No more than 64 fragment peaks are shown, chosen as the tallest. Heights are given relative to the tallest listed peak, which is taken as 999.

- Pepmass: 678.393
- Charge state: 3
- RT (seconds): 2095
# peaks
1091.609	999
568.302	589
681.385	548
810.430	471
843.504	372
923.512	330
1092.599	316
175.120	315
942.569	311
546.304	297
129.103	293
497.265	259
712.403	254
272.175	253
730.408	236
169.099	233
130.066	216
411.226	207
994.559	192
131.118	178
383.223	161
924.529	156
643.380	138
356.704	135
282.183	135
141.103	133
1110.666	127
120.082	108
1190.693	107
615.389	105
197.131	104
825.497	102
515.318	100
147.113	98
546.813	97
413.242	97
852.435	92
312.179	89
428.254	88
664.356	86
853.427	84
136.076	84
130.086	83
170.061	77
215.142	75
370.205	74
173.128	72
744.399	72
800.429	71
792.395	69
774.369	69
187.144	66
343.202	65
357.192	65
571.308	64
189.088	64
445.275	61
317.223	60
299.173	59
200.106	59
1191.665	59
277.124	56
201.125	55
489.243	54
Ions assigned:
* 141.103 = internal-PA-CO
* 169.099 = internal-PA
* 175.120 = y1
* 197.131 = internal-VP
* 201.125 = internal-IS
* 282.183 = internal-PAL
* 299.173 = internal-IAN
* 312.179 = y2
* 356.704 = b7-H2O^2
* 357.192 = b7-NH3^2
* 383.223 = y3
* 411.226 = internal-PALE
* 413.242 = b8-H2O^2
* 428.254 = internal-VQSI
* 497.265 = y4
* 515.318 = b5
* 546.304 = y10^2
* 568.302 = y5
* 615.389 = a6
* 643.380 = b6
* 664.356 = y6-NH3
* 681.385 = y6
* 712.403 = b7-H2O
* 730.408 = b7
* 810.430 = y7
* 825.497 = b8-H2O
* 843.504 = b8
* 923.512 = y8
* 942.569 = b9
* 994.559 = y9
* 1091.609 = y10
* 1110.666 = b11
* 1190.693 = y11
Candidate peptides:
  KISSVQSIVPALEIANAHR: 99%
Chemical formula: C89H153N27O27
Calculated monoisotopic mass: 2032.1429 Da
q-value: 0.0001
Protein: 60 kDa heat shock protein, mitochondrial (Hspd1, P63038)
Position in protein: 250-268
Protein's organism: Mus musculus
Measured neutral mass: 2032.157 Da

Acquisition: Taxon: Mus musculus. The study develops CoMetChem, combining metabolic labeling with [U-13C]-glucose and chemical acetylation with 13C4,D6-acetic anhydride, to measure site-specific histone lysine acetylation and deacetylation dynamics. Mouse macrophage cells were switched from unlabeled to labeled glucose and histones were collected at time points up to 24 h, with histone deacetylase inhibitors or DMSO control. The deposited runs cover a control time series. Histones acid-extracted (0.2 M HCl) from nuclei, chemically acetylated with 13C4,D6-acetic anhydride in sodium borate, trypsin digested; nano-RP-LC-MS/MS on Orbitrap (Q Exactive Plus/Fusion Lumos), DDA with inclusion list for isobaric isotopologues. Sample details: strain: RAW 264.7; material: histones from macrophage cell nuclei; extract: acid extraction, chemical acetylation with 13C4,D6-acetic anhydride, tryptic digest; method: nano-LC-MS/MS, Orbitrap, DDA with inclusion list. Protein digestion was performed with trypsin. Tandem mass spectra were obtained by HCD.